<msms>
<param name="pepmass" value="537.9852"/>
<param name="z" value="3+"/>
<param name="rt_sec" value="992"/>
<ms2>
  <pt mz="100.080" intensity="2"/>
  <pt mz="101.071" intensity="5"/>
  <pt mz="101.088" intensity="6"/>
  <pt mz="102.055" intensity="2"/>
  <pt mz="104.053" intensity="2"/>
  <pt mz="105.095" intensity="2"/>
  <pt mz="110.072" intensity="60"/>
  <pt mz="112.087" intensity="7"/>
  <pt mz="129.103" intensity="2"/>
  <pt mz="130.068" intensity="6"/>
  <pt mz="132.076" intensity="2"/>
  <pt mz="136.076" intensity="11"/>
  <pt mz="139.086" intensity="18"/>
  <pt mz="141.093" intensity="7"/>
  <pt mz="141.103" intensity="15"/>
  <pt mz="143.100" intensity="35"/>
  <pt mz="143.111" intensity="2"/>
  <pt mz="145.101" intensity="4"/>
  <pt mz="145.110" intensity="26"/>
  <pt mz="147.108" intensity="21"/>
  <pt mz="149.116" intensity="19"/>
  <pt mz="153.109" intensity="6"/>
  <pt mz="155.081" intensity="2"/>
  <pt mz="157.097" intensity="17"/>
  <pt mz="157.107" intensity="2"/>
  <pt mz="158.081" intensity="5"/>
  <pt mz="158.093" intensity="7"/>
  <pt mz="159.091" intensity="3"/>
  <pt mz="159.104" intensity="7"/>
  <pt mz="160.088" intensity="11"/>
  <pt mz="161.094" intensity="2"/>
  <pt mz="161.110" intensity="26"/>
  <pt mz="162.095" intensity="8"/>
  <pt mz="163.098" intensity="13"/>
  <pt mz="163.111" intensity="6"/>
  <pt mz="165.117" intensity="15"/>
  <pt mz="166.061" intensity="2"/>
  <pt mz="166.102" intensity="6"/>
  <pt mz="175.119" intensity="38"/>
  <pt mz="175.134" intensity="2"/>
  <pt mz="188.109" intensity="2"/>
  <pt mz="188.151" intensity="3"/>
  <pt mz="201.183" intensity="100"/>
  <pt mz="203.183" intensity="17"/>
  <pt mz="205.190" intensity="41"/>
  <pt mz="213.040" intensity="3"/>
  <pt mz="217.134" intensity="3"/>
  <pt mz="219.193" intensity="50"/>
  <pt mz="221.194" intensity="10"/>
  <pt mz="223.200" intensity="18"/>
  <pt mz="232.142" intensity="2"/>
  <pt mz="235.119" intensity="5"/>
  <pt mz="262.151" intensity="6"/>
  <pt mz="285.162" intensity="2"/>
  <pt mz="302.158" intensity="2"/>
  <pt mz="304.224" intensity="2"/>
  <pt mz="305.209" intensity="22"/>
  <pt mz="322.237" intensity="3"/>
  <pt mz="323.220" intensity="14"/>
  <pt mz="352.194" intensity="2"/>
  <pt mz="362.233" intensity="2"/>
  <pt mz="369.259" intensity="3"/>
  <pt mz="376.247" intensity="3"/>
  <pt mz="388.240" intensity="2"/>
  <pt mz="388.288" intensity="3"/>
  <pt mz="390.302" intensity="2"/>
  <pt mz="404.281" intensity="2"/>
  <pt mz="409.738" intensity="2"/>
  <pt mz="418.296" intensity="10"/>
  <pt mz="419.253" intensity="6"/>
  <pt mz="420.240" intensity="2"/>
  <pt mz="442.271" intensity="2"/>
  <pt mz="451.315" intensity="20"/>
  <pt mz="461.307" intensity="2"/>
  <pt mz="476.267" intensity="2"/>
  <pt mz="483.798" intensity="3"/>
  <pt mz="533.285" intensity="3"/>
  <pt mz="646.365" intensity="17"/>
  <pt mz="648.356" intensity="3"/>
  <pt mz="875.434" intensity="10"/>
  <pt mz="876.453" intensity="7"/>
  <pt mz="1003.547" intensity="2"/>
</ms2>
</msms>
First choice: [+304.2054]-K[+304.2054]GGDLGPFGR (moderate, 80%) / [+304.2054]-K[+304.2054]GGDREVSR (very low, 10%)
Measured neutral mass: 1610.934 Da
Fragment annotation for the first candidate: y1 = 175.119; y6 = 646.365; y9 = 875.434; immonium R-NH3 = 112.087; y1-NH3 = 158.093; b1++ = 369.259; y5 = 533.285; b4++ = 483.798; y1-H2O = 157.107; y2 = 232.142; y4 = 476.267

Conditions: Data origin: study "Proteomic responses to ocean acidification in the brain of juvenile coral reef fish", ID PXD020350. The origin of the sample is Acanthochromis polyacanthus. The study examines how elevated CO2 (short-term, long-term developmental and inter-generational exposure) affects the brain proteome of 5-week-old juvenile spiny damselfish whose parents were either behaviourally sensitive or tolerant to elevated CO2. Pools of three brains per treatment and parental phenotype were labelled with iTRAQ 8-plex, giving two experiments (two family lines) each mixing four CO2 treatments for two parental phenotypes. The sample: material: whole brain; time: juvenile, 5 weeks old; extract: protein, tryptic peptides, SCX fractionated; mixed channels: control and elevated CO2 (short-term, long-term, inter-generational) for sensitive and tolerant parental phenotypes. Protease: trypsin. Source instrument: Q Exactive HF.